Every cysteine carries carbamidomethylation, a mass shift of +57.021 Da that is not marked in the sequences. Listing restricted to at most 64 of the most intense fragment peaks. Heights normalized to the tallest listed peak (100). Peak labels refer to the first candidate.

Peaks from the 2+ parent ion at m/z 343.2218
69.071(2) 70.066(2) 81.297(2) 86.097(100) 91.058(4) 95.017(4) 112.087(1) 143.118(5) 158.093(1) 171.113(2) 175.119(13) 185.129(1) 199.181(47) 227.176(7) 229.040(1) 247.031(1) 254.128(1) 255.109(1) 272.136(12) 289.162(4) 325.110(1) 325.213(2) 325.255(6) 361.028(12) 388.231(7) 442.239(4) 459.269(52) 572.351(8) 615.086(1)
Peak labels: 175.119: y1, 289.162: y3, 459.269: y5, 572.351: y6, 227.176: b2, 158.093: y1-NH3, 272.136: y3-NH3, 442.239: y5-NH3, 199.181: a2, 143.118: int VA-CO, 171.113: int VA, 86.097: imm(L/I), 112.087: imm(R-NH3)
What it could be:
* IIVAGGR, very likely
Molecular formula: C30H56N10O8
Monoisotopic mass: 684.4283 Da
Precursor error: +1.1 ppm
Explained intensity: 84%
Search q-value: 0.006

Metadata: Digestion enzyme: trypsin. Precursor fragmentation: HCD.